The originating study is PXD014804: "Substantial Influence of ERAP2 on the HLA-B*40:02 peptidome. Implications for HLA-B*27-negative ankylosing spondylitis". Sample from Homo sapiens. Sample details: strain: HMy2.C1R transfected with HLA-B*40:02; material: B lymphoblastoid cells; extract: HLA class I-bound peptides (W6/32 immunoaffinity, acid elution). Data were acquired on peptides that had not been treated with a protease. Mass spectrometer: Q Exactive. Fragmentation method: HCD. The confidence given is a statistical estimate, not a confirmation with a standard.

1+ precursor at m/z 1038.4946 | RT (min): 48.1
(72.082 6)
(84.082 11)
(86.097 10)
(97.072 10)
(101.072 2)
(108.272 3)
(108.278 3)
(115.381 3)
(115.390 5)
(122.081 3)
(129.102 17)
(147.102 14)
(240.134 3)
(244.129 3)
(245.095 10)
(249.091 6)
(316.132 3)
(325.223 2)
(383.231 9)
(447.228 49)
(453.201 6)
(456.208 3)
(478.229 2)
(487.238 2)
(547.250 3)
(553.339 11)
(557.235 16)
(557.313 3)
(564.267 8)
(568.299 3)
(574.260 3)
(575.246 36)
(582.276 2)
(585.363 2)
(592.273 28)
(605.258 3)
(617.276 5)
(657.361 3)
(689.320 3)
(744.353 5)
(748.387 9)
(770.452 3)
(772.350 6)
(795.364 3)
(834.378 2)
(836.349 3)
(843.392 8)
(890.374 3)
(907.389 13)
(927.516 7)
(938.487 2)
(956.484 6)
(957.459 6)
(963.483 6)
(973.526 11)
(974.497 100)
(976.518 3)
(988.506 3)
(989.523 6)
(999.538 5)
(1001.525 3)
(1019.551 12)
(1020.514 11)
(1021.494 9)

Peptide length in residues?
9 residues.

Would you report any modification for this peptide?
Yes. Present: oxidation on M7.

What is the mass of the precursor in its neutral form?
(m/z − 1.00728) × 1 = 1037.487 Da.

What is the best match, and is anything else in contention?
1. KDFSNPM[+15.9949]AL 99%

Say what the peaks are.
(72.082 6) unknown
(84.082 11) K-NH3 immonium
(86.097 10) L/I immonium
(97.072 10) unknown
(101.072 2) unknown
(108.272 3) unknown
(108.278 3) unknown
(115.381 3) unknown
(115.390 5) unknown
(122.081 3) unknown
(129.102 17) unknown
(147.102 14) unknown
(240.134 3) unknown
(244.129 3) b2
(245.095 10) unknown
(249.091 6) unknown
(316.132 3) int PM[+15.9949]A
(325.223 2) unknown
(383.231 9) unknown
(447.228 49) y4
(453.201 6) unknown
(456.208 3) unknown
(478.229 2) b4
(487.238 2) unknown
(547.250 3) unknown
(553.339 11) unknown
(557.235 16) unknown
(557.313 3) unknown
(564.267 8) unknown
(568.299 3) unknown
(574.260 3) b5-H2O
(575.246 36) b5-NH3
(582.276 2) unknown
(585.363 2) unknown
(592.273 28) b5
(605.258 3) unknown
(617.276 5) unknown
(657.361 3) unknown
(689.320 3) b6
(744.353 5) unknown
(748.387 9) unknown
(770.452 3) unknown
(772.350 6) unknown
(795.364 3) y7
(834.378 2) unknown
(836.349 3) b7
(843.392 8) b8-CH4SO
(890.374 3) b8-NH3
(907.389 13) b8
(927.516 7) unknown
(938.487 2) unknown
(956.484 6) unknown
(957.459 6) unknown
(963.483 6) unknown
(973.526 11) unknown
(974.497 100) p-CH4SO
(976.518 3) unknown
(988.506 3) unknown
(989.523 6) unknown
(999.538 5) unknown
(1001.525 3) unknown
(1019.551 12) unknown
(1020.514 11) unknown
(1021.494 9) unknown

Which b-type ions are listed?
b2, b4, b5, b6, b7 and b8.

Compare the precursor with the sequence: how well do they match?
+2.1 ppm, based on a calculated m/z of 1038.4925.

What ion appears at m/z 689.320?
The m/z 689.320 peak is b6, meaning the first 6 residues (KDFSNP), charge 1+.